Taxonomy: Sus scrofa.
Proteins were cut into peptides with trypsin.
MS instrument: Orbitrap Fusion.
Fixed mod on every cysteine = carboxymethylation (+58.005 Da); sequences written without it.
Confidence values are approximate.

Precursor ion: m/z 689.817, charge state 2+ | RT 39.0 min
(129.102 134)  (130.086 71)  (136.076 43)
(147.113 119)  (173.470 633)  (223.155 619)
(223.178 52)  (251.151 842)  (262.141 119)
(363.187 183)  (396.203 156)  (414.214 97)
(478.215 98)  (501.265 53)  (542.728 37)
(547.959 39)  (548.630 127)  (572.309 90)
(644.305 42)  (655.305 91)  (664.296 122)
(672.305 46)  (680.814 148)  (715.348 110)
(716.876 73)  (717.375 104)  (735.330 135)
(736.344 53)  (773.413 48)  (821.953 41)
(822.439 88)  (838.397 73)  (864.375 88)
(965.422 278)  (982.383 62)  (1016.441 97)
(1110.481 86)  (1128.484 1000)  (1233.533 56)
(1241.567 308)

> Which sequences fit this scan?
HLYTEAWDTDK
Reliability: secure, 99%
Other contenders: none close

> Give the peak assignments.
147.113 (y1 +K) | 262.141 (y2 +D) | 363.187 (y3 +T) | 478.215 (y4 +D) | 664.296 (y5 +W) | 735.330 (y6 +A) | 864.375 (y7 +E) | 965.422 (y8 +T) | 1128.484 (y9 +Y) | 1241.567 (y10 +L) | 251.151 (b2 +HL) | 414.214 (b3 +Y) | 644.305 (b5 +TE) | 715.348 (b6 +A) | 1016.441 (b8 +WD) | 129.102 (y1-18) | 130.086 (y1-17) | 1110.481 (y9-18) | 396.203 (b3-18) | 223.155 (a2) | 680.814 (parent-18(2+)) | 136.076 (immonium Y)

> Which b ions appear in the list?
b2, b3, b5, b6 and b8.

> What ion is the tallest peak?
The peak at m/z 1128.484 is the ion y9, which here means the last 9 residues (YTEAWDTDK), charge 1+.

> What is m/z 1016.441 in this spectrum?
m/z 1016.441, ion b8, the first 8 residues (HLYTEAWD), charge 1+.